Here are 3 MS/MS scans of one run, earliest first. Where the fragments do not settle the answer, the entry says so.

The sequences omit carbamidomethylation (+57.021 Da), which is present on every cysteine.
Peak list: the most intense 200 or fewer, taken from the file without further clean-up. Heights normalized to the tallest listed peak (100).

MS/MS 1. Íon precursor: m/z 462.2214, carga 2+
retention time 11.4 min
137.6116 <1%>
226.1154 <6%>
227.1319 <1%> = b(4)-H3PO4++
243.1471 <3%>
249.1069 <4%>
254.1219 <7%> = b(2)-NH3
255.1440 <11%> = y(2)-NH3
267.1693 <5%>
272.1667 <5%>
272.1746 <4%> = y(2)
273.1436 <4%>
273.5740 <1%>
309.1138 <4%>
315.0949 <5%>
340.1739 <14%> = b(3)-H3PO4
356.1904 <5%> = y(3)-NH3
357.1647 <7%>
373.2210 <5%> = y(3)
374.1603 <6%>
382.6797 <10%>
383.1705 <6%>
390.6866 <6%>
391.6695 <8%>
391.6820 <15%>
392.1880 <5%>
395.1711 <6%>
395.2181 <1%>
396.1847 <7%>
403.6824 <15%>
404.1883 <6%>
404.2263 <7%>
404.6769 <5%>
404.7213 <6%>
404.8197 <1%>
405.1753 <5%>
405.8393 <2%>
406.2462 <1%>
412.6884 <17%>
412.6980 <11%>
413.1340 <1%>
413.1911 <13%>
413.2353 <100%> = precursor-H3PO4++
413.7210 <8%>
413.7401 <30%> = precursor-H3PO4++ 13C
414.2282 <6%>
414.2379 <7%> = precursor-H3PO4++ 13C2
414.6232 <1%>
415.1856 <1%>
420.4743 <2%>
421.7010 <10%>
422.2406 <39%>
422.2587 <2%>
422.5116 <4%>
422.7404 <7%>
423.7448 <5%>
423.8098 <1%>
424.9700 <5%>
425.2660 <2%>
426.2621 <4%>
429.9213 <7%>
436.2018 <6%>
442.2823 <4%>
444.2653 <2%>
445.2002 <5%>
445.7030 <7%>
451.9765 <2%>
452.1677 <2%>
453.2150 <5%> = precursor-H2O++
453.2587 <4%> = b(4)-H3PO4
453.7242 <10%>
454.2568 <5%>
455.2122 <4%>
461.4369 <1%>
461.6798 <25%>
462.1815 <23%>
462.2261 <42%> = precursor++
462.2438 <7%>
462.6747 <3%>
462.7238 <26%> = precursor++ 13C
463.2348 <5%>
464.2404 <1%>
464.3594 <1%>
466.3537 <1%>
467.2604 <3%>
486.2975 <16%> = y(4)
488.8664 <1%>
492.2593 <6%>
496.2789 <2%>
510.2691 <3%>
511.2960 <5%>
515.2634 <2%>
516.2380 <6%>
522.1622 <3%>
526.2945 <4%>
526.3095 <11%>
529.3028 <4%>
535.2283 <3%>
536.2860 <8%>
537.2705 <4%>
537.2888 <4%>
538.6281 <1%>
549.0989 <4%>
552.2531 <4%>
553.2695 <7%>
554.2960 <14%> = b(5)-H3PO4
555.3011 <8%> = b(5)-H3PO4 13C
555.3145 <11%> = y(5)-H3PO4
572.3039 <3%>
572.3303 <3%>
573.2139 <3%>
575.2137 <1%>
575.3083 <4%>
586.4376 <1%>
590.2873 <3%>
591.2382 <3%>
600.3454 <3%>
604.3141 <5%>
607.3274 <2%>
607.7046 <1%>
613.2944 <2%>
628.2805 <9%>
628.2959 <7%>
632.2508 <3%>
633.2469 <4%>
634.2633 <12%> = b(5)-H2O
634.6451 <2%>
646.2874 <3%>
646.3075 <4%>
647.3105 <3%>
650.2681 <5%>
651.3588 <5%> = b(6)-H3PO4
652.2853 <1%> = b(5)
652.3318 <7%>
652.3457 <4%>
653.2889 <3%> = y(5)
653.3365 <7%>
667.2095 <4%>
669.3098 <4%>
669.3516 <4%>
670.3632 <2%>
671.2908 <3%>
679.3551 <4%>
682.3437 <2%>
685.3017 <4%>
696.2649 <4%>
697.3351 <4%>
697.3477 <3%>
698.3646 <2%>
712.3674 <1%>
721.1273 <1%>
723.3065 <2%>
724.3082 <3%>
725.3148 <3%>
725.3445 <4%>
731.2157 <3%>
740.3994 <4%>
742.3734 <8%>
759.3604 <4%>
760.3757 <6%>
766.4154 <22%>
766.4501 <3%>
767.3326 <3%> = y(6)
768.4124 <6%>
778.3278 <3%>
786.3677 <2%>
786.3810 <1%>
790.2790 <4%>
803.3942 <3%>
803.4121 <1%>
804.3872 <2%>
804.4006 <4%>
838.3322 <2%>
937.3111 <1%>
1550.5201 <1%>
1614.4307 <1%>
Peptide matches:
1. RNS[Phospho]LTPR, probability 95%
Molecular formula: C34H63N14O14P; Explained intensity: 31%; Cleavages seen: 5 of 6; Species: Homo sapiens

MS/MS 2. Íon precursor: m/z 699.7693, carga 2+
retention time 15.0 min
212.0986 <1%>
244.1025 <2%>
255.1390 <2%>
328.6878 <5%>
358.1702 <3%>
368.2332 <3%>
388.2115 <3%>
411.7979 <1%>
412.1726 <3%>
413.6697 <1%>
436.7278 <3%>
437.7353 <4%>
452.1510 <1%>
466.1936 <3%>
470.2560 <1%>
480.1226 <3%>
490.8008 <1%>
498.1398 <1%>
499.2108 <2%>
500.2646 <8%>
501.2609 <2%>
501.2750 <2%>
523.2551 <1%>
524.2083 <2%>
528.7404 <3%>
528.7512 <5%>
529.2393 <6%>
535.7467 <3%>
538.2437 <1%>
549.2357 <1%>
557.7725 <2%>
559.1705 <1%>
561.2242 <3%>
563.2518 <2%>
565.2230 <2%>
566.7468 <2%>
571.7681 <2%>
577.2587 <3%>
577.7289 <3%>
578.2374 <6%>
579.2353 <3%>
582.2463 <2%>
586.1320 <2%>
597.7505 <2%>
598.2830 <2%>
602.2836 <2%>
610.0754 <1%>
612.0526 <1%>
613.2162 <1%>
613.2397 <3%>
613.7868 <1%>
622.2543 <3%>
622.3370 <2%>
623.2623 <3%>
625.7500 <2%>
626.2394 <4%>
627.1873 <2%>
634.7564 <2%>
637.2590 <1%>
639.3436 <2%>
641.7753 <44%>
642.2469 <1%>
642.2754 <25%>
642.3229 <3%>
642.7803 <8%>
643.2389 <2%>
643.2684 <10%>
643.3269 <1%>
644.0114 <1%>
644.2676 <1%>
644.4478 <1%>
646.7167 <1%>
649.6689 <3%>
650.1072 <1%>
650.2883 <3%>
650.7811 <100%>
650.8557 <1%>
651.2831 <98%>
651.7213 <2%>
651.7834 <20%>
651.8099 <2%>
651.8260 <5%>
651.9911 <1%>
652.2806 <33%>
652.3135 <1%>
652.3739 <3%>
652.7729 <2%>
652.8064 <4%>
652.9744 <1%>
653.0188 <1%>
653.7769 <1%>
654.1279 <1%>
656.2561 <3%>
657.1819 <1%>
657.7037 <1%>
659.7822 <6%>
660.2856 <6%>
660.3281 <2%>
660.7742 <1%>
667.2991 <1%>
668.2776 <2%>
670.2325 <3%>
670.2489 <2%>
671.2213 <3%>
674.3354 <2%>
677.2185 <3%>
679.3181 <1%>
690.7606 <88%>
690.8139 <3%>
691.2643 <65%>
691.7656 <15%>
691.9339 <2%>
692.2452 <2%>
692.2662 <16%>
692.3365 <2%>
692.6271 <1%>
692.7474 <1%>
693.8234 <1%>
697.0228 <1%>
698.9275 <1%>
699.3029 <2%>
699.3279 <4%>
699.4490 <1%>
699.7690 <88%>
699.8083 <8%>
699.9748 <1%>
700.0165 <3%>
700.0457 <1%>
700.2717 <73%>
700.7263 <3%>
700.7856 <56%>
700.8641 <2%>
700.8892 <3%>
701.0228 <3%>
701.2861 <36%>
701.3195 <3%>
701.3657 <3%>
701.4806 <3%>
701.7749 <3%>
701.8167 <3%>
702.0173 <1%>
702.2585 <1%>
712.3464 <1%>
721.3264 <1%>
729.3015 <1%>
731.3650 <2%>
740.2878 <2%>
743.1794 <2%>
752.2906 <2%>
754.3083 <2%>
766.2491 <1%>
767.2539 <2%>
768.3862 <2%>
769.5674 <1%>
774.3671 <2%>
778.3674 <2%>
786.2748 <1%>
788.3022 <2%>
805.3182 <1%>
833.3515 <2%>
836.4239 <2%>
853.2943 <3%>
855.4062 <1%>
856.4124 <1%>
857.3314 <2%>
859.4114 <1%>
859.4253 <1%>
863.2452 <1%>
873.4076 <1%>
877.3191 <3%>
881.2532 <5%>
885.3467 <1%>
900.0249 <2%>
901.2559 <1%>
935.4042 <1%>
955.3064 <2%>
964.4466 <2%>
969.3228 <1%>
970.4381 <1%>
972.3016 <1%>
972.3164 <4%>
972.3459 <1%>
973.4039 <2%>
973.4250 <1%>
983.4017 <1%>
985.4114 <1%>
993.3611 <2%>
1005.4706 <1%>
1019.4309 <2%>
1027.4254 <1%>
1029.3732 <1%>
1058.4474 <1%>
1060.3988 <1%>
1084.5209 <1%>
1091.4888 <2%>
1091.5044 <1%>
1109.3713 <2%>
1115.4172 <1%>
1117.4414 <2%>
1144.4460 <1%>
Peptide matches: unassigned

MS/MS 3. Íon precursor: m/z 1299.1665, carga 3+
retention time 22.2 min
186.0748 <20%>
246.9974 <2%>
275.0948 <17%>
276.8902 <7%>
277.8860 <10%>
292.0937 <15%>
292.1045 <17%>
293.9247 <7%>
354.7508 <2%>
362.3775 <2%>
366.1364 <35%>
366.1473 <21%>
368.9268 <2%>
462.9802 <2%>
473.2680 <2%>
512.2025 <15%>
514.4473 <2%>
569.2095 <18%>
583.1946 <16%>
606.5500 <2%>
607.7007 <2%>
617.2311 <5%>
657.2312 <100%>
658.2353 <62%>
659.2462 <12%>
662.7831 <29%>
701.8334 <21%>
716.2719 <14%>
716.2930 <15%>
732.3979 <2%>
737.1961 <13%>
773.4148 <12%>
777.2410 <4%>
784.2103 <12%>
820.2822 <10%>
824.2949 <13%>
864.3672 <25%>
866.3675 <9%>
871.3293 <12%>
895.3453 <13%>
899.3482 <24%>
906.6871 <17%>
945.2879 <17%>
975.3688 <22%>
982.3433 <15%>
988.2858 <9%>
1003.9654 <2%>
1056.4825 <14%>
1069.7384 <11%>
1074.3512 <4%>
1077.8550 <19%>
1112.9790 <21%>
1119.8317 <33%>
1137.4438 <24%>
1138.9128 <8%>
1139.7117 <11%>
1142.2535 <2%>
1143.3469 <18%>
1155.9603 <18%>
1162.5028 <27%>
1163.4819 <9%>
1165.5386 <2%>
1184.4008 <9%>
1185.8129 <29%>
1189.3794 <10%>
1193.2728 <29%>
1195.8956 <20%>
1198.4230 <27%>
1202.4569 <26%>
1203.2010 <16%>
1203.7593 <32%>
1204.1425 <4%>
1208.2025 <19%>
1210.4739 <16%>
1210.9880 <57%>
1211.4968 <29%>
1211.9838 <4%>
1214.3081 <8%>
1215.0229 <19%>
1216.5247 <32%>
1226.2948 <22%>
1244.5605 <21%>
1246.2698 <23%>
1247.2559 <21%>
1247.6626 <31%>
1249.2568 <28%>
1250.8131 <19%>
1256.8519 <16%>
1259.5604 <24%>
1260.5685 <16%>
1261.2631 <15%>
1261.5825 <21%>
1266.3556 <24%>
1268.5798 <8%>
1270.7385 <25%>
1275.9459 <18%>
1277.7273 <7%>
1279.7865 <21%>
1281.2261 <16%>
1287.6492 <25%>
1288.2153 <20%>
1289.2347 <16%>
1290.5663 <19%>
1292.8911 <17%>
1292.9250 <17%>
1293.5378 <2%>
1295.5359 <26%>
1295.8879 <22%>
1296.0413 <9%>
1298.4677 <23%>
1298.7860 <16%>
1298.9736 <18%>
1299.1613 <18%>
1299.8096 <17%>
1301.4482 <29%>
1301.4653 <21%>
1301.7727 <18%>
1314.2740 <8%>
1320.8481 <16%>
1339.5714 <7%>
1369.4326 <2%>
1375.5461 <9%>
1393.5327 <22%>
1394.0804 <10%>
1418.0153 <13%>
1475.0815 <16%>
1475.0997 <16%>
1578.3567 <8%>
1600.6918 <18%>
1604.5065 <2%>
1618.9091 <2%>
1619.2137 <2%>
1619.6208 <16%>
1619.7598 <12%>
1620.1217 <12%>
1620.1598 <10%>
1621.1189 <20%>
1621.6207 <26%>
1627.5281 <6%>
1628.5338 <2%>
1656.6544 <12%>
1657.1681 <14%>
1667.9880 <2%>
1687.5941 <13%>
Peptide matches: no confident match

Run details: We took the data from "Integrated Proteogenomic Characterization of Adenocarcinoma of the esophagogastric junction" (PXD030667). Sample: Homo sapiens. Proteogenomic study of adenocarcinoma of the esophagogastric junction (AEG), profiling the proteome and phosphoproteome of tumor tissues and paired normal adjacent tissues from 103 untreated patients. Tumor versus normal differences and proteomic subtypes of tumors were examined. Peptides were generated by digestion with trypsin. Instrument used: autoflex.